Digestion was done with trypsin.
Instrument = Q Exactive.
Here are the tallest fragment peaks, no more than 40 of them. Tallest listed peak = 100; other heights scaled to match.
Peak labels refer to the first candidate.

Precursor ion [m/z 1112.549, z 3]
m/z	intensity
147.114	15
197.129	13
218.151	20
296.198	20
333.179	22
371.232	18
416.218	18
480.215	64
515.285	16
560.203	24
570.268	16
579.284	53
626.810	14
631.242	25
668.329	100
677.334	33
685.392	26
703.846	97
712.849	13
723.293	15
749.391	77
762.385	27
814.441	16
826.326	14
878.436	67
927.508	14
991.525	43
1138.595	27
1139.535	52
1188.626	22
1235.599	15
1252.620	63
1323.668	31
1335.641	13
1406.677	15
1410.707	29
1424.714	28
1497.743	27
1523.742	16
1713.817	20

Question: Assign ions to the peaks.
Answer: {"y1 +K": 147.114, "y2 +A": 218.151, "y3 +D": 333.179, "y4 +M(+15.99)": 480.215, "y5 +V": 579.284, "y7 +GL": 749.391, "y8 +E": 878.436, "y9 +I": 991.525, "y10 +F": 1138.595, "y11^2+ +N": 626.810, "y12 +A": 1323.668, "y13 +S": 1410.707, "y14 +S": 1497.743, "y16 +SE": 1713.817, "b4": 371.232, "b11": 1139.535, "b12 +I": 1252.620, "b14 +TA": 1424.714, "b15 +V": 1523.742, "y4-CH4SO": 416.218, "y5-CH4SO": 515.285, "y7-CH4SO": 685.392, "y8-CH4SO": 814.441, "b2-H2O": 197.129, "b3-H2O": 296.198, "b12-NH3": 1235.599, "b13-H2O": 1335.641, "b14-H2O": 1406.677}

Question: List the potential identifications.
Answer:
  LTVGPPEENSDITAVVSESSANFIEGLVM(+15.99)DAK (0.99)

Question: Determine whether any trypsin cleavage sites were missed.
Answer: No missed sites.

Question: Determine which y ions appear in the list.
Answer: y1, y2, y3, y4, y5, y7, y8, y9, y10, y11, y12, y13, y14 and y16.

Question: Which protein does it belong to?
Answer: NADP-dependent glyceraldehyde-3-phosphate dehydrogenase (ALDH11A3, Q1WIQ6), residues 325 to 356; the same sequence is also encoded elsewhere (other genes: 2).